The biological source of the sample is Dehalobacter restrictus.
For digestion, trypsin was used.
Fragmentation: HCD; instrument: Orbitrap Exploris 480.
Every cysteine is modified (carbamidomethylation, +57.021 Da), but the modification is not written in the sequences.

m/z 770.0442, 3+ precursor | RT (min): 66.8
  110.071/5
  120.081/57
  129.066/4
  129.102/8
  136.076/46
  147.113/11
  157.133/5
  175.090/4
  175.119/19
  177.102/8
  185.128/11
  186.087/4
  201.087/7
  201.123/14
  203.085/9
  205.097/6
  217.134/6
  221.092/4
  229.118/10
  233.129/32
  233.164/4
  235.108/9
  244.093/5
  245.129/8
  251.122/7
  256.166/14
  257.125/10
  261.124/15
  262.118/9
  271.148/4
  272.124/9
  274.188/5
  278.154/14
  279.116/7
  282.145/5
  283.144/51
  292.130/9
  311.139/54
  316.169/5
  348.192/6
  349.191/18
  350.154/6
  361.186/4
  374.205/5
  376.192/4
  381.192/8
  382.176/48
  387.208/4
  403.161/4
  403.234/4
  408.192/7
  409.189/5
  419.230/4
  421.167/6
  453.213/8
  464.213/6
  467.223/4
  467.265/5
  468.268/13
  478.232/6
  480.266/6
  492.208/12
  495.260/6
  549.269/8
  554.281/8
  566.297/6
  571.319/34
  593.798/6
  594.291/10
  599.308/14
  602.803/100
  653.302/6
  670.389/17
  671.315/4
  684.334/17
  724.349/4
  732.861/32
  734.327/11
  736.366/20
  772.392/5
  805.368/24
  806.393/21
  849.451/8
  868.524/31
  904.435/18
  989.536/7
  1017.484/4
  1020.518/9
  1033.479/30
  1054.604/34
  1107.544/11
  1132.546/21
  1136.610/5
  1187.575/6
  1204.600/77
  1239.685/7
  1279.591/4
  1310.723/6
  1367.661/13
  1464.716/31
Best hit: FYALAMFPYPSGNLHMGHVR (prob. 99%)
PTMs: none; Formula: C108H154N28O25S2; Monoisotopic mass: 2307.1081 Da; Precursor mass error: +1.1 ppm; Explained intensity: 62%; Bonds covered: 16 of 19; Precursor neutral mass: 2307.111 Da; Residues whose order the peaks leave open: F1-Y2, G12-N13, G17-H18
Explained peaks:
mz,ion
110.071,immonium H
120.081,immonium F
136.076,immonium Y
157.133,int. AL-CO
175.090,int. AM-CO
175.119,y1
185.128,int. AL
203.085,int. AM
217.134,int. FP-CO
233.129,int. PY-CO
235.108,int. YA
245.129,int. FP
251.122,int. MF-CO
256.166,int. ALA
261.124,int. PY
274.188,y2
279.116,int. MF
283.144,a2
311.139,b2
316.169,int. LAM
348.192,int. YAL
350.154,int. AMF
382.176,b3
387.208,int. ALAM
408.192,int. FPY
419.230,int. YALA
467.265,a4
468.268,y4
495.260,b4
554.281,y10^2+
566.297,b5
593.798,y11-H2O^2+
594.291,y11-NH3^2+
599.308,y5
602.803,y11^2+
684.334,y12^2+
724.349,y13-NH3^2+
732.861,y13^2+
736.366,y6
806.393,y14^2+
849.451,y7
1020.518,y9
1107.544,y10
1187.575,y11-NH3
1204.600,y11
1367.661,y12
1464.716,y13
Probably co-isolated: EVAGQWVVVPLGER [z=2] - b2 229.118, y3 361.186, y5 571.319, y6 670.389, b6 671.315, y8 868.524, y9 1054.604, y11 1239.685, y12 1310.723